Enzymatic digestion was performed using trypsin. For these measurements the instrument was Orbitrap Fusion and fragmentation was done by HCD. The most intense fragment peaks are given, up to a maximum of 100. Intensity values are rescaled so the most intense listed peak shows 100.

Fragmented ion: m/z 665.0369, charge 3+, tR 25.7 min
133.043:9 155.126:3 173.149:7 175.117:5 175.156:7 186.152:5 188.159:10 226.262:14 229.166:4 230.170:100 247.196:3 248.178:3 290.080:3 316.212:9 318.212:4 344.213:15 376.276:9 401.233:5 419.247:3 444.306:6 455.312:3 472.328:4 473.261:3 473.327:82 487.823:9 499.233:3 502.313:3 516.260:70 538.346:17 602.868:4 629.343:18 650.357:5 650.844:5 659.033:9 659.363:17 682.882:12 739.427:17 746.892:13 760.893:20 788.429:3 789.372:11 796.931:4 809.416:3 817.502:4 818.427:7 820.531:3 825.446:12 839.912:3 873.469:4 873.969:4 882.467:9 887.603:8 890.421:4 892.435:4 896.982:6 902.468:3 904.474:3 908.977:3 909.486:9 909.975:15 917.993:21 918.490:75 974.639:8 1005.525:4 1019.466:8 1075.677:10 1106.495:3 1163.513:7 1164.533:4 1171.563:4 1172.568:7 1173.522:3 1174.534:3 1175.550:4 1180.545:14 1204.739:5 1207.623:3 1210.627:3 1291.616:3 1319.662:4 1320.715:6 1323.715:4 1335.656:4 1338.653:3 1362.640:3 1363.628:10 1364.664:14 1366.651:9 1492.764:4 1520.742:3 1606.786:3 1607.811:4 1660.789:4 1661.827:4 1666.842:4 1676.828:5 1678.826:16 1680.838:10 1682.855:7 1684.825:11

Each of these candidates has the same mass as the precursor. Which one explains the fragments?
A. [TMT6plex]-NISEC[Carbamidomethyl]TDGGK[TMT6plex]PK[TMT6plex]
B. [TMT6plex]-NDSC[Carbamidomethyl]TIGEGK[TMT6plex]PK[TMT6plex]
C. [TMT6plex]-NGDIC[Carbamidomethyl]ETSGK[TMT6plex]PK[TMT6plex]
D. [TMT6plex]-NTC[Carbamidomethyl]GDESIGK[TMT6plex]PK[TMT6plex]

C - [TMT6plex]-NGDIC[Carbamidomethyl]ETSGK[TMT6plex]PK[TMT6plex]. Count of matched b and y ions: 11 for A, 10 for B, 24 for C and 10 for D.

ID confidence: 0.99
Annotation: Imm-C(cam) 133.043; intact tag 230.170; int(C[Carbamidomethyl]E) 290.080; b1 344.213; y1 376.276; b2 401.233; y4++ 444.306; y2 473.327; y5++ 487.823; b3-NH3 499.233; int(SGK[TMT6plex]) 502.313; b3 516.260; y6++ 538.346; y7++ 602.868; b4 629.343; prec-H2O+++ 659.033; prec-NH3+++ 659.363; y8++ 682.882; y9++ 739.427; b10++ 760.893; y10-NH3++ 788.429; b5 789.372; y10++ 796.931; b11++ 809.416; y11++ 825.446; y4 887.603; y5 974.639; b7 1019.466; y6 1075.677; b8 1106.495; b9 1163.513; y7 1204.739